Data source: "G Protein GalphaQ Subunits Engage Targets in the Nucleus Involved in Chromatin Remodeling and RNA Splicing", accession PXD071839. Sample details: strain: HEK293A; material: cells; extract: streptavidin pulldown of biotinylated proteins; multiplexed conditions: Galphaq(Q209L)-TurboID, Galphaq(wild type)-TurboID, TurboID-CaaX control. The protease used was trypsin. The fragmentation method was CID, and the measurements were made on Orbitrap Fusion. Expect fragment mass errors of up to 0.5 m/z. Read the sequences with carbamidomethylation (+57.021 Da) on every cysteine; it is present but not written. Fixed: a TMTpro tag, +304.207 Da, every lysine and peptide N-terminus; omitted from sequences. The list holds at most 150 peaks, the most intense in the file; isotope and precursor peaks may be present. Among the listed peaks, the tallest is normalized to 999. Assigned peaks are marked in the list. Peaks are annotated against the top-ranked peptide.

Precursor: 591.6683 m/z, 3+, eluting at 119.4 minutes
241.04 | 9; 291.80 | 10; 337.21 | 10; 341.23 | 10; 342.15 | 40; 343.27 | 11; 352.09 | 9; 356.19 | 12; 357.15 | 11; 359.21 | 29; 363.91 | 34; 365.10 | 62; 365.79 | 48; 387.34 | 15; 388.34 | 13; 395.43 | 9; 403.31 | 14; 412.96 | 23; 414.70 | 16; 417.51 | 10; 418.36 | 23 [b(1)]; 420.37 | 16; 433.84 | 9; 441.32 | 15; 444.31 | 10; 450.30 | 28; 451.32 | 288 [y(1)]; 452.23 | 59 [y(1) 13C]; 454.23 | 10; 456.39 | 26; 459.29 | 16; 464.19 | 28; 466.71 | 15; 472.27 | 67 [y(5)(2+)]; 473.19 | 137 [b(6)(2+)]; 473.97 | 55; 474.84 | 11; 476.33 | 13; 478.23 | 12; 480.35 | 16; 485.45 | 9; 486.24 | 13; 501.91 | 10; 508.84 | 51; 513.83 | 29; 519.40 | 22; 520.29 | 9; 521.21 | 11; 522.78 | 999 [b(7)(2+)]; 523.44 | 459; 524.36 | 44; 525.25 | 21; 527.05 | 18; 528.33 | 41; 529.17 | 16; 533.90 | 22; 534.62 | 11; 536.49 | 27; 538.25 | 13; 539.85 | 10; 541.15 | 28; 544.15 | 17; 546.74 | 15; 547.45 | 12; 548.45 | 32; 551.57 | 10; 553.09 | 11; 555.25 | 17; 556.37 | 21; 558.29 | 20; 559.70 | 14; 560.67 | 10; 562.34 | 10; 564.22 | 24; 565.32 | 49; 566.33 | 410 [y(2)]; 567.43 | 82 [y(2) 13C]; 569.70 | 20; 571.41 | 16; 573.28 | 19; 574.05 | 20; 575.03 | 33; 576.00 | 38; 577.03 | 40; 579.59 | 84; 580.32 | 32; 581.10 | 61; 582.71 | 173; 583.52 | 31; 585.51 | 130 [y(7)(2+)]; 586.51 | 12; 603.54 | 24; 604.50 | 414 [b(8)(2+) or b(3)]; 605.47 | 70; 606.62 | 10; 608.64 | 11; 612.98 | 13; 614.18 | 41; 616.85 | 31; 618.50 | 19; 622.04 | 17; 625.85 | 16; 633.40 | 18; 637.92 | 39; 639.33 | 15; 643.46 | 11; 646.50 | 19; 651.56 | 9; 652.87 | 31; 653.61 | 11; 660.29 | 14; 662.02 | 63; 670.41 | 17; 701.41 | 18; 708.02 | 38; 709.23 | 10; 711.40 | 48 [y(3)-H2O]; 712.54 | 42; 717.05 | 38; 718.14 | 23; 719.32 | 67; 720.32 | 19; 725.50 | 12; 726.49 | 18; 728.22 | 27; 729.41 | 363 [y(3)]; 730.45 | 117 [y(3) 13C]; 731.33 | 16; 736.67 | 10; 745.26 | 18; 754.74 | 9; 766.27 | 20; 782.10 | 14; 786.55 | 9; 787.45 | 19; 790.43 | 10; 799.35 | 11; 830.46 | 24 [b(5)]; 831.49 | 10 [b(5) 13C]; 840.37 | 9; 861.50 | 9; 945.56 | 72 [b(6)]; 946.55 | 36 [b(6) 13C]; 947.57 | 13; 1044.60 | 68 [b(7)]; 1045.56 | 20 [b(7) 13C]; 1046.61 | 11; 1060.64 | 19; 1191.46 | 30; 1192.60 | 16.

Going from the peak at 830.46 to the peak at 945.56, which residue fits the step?
The distance between the peaks is 115.10, which fits the residue mass of aspartate (D), 115.03.

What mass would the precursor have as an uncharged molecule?
Take the m/z, subtract 1.00728, multiply what remains by 3, and you get 1771.983 Da.

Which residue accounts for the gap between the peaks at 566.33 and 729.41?
The residue matching the gap of 163.08 is tyrosine (Y), residue mass 163.06.

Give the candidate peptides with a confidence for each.
ISVPEDVYDK
Posterior probability: 99%

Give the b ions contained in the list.
b1, b5, b6 and b7.

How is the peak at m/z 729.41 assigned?
That peak, m/z 729.41, is y(3): the last 3 residues (YDK), charge 1+.

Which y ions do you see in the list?
y1, y2, y3, y5 and y7.